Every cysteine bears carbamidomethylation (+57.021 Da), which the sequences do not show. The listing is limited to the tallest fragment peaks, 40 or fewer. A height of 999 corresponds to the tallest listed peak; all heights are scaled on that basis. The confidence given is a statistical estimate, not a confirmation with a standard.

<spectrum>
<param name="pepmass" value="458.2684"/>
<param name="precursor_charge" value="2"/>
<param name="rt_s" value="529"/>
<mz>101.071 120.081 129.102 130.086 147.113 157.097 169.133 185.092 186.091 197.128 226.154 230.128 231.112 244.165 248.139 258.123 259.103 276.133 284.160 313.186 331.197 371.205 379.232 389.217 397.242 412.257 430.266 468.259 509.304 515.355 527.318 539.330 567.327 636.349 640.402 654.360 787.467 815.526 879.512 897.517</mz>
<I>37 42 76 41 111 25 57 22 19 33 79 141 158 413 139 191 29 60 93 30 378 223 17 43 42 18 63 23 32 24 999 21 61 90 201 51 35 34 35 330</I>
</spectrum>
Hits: {"QFLPVSPK": "99%"}
Formula: C44H70N10O11
Calculated monoisotopic mass: 914.5226 Da
Error: -0.3 ppm
Intensity explained: 80%
Cleavages seen: 7 of 7
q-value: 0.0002
Residues whose order the peaks leave open: none
Assignments: 101.071 -> a_1 | 120.081 -> immonium F | 129.102 -> y_1-H2O | 130.086 -> y_1-NH3 | 147.113 -> y_1 | 157.097 -> internal SP-CO | 169.133 -> internal PV-CO | 185.092 -> internal SP | 197.128 -> internal PV | 226.154 -> y_2-H2O | 244.165 -> y_2 | 248.139 -> a_2 | 258.123 -> b_2-H2O | 276.133 -> b_2 | 284.160 -> internal PVS | 313.186 -> y_3-H2O | 331.197 -> y_3 | 371.205 -> b_3-H2O | 389.217 -> b_3 | 397.242 -> internal LPVS | 412.257 -> y_4-H2O | 430.266 -> y_4 | 468.259 -> b_4-H2O | 509.304 -> y_5-H2O | 527.318 -> y_5 | 567.327 -> b_5-H2O | 640.402 -> y_6 | 654.360 -> b_6-H2O | 787.467 -> y_7

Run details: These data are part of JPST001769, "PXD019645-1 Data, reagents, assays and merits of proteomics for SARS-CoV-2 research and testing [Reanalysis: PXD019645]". Peptides were produced with trypsin as the protease. Which instrument? Orbitrap Fusion Lumos.